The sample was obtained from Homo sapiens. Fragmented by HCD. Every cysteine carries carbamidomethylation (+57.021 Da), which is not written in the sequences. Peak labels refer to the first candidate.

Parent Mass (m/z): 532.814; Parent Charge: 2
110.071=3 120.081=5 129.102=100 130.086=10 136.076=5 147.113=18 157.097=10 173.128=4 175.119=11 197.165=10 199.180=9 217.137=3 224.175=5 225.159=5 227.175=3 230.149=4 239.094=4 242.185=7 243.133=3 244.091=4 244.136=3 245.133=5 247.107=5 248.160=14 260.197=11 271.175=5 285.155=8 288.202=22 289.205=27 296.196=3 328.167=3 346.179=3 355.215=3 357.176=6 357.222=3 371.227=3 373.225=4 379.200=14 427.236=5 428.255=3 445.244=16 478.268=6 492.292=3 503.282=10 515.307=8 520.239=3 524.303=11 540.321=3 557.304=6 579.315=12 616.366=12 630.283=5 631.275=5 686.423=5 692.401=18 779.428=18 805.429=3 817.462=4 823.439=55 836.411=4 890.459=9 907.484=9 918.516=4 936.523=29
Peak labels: y1 = 147.113, y2 = 248.160, y3 = 379.200, y4 = 478.268, y5 = 579.315, y6 = 692.401, y7 = 823.439, y8 = 936.523, b2 = 242.185, b3 = 373.225, b6 = 686.423, b7 = 817.462, b8 = 918.516, y1-18 = 129.102, y1-17 = 130.086, y2-18 = 230.149, y7-18 = 805.429, b2-18 = 224.175, b2-17 = 225.159, b3-18 = 355.215, p-17(2+) = 524.303, int. MLT-18 = 328.167, int. MLT = 346.179, int. MLTV = 445.244
Assignment: KLMLTVMTK
ID confidence: 0.99
Modifications: none; Matched intensity: 56%